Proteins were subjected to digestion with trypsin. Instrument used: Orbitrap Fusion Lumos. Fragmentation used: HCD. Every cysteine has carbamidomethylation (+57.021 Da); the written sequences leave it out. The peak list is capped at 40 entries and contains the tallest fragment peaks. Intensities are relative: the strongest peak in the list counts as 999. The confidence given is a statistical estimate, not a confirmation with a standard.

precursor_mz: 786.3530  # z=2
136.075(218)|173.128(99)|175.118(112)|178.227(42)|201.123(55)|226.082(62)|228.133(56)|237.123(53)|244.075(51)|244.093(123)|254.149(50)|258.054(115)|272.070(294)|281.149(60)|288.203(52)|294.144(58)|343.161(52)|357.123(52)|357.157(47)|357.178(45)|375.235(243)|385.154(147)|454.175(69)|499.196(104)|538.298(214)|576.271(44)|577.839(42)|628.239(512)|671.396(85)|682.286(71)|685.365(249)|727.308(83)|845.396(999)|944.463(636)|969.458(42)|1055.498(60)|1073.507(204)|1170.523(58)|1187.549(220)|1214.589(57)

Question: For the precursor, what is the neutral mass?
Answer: First m/z − 1.00728, then × 2: 1570.691 Da.

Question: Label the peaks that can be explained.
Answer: 175.118 [y1+ +R] | 288.203 [y2+ +L] | 375.235 [y3+ +S] | 538.298 [y4+ +Y] | 685.365 [y5+ +F] | 845.396 [y6+ +C] | 944.463 [y7+ +V] | 1073.507 [y8+ +E] | 1187.549 [y9+ +N] | 272.070 [b2+ +[Gln->pyro-Glu]-QC] | 385.154 [b3+ +L] | 499.196 [b4+ +N] | 628.239 [b5+ +E] | 727.308 [b6+ +V] | 1055.498 [y8-H2O+] | 1170.523 [y9-NH3+] | 244.075 [a2+] | 357.157 [a3+] | 173.128 [int SL-CO] | 201.123 [int SL] | 226.082 [int NE-H2O] | 228.133 [int LN] | 244.093 [int NE] | 343.161 [int NEV] | 357.178 [int LNE] | 136.075 [immonium Y]

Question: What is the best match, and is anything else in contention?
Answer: [Gln->pyro-Glu]-QCLNEVCFYSLR (99%)

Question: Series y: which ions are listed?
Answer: y1, y2, y3, y4, y5, y6, y7, y8 and y9.